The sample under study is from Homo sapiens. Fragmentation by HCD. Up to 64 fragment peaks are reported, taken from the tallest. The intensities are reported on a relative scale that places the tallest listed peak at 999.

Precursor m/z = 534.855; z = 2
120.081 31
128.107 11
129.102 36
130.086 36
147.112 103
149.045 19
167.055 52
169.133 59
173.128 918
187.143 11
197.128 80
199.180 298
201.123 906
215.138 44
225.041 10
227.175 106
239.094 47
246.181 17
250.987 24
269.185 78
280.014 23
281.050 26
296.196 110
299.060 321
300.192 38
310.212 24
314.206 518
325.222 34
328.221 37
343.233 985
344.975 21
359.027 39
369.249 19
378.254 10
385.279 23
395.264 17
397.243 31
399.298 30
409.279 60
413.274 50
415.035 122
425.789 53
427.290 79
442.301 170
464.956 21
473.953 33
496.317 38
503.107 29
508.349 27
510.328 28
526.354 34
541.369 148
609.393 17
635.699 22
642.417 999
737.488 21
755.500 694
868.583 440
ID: SLLITVVPVK - very high
Monoisotopic mass: 1067.6954 Da
Bonds covered: 8 of 9
Source protein: Nexilin (NEXN, Q0ZGT2)
Neutral mass: 1067.695 Da
Order not fixed by the main ion series: S1-L2
Peaks accounted for: 129.102: y1-H2O, 130.086: y1-NH3, 147.112: y1, 169.133: internal-VP-CO, 173.128: a2, 187.143: internal-IT-CO, 197.128: internal-VP, 199.180: internal-LL-CO, 201.123: b2, 215.138: internal-IT, 227.175: internal-LL, 246.181: y2, 296.196: b3-H2O, 300.192: internal-TVV, 310.212: internal-LIT-H2O, 314.206: b3, 325.222: y3-H2O, 328.221: internal-LIT, 343.233: y3, 369.249: y7-H2O²⁺, 378.254: y7²⁺, 395.264: internal-VVPV, 397.243: internal-TVVP, 399.298: a4, 409.279: b4-H2O, 413.274: internal-ITVV, 425.789: y8-H2O²⁺, 427.290: b4, 442.301: y4, 510.328: b5-H2O, 541.369: y5, 609.393: b6-H2O, 642.417: y6, 737.488: y7-H2O, 755.500: y7, 868.583: y8